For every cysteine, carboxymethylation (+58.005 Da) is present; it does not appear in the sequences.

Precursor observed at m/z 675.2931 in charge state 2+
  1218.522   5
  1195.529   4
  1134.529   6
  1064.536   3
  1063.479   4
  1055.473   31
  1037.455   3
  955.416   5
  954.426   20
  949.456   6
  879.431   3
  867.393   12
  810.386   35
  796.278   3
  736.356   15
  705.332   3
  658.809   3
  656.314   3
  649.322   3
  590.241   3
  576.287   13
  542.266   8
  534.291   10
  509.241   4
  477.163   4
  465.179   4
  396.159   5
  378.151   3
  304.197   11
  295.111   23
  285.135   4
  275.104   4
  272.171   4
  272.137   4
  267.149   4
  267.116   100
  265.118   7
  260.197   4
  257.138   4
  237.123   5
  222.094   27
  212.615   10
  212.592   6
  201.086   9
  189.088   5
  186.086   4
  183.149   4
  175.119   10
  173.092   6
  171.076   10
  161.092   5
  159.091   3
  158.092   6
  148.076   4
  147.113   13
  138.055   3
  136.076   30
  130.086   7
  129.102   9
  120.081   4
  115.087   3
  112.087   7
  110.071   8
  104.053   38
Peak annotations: 147.113 y1 +K, 260.197 y2 +I, 534.291 y4 +CL, 649.322 y5 +D, 736.356 y6 +S, 867.393 y7 +M, 954.426 y8 +S, 1055.473 y9 +T, 295.111 b2 +MY, 396.159 b3 +T, 129.102 y1-H2O, 130.086 y1-NH3, 1037.455 y9-H2O, 378.151 b3-H2O, 465.179 b4-H2O, 267.116 a2, 161.092 internal-TS-CO, 171.076 internal-TS-H2O, 189.088 internal-TS, 237.123 internal-YT-CO, 265.118 internal-YT, 275.104 internal-CL, 477.163 internal-SDCL, 104.053 M immonium, 136.076 Y immonium
Suggested sequence: MYTSMSDCLIK, 0.99
Mods: only the fixed ones
Calculated mass: 1348.5713 Da
Error: +0.3 ppm
Intensity explained: 59%
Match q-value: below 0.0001
Protein: Mitochondrial glutamate carrier 1 (SLC25A22, U3EZP8)
Residues: 45-55
Organism: Callithrix jacchus
Neutral mass: 1348.572 Da

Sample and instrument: The study covers Callithrix jacchus and Mus musculus. The sample: health: normal; time: adult; extract: postsynaptic density fraction. Proteins were cut into peptides with trypsin. Spectra were recorded on Q Exactive HF-X using HCD fragmentation.